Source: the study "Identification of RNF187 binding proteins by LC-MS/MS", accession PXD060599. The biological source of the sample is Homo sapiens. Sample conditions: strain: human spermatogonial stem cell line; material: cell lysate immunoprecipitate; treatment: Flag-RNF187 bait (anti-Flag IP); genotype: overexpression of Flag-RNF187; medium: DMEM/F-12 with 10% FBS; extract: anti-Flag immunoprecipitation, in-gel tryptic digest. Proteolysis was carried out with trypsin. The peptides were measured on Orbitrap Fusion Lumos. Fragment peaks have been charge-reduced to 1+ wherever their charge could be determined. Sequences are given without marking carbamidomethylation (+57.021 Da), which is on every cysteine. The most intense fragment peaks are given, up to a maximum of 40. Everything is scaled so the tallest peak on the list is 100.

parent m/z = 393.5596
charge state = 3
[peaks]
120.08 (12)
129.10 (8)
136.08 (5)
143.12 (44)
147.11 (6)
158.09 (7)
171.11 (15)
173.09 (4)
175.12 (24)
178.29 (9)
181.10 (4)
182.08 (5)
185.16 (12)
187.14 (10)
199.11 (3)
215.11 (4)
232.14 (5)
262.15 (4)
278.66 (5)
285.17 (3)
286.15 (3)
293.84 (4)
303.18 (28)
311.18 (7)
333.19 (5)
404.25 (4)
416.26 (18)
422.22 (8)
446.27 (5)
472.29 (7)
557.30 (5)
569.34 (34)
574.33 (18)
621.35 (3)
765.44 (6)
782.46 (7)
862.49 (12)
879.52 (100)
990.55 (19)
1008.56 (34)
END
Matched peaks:
175.12  y1+
262.15  y2+
472.29  y4+
569.34  y5+
285.17  y5++
782.46  y7+
879.52  y8+
293.84  y8+++
1008.56  y9+
171.11  b2+
158.09  y1-NH3+
765.44  y7-NH3+
862.49  y8-NH3+
990.55  y9-H2O+
143.12  a2+
311.18  internal PGR
Peptide call: AVEPGRPPLSR - 0.99
Theoretical neutral mass: 1177.6568 Da; Mass error: +0.2 ppm; Intensity explained: 63%; Bonds covered: 7 of 10; Protein's organism: Homo sapiens; Precursor neutral mass: 1177.657 Da; Residues whose order the peaks leave open: A1-V2, G5-R6, P8-L9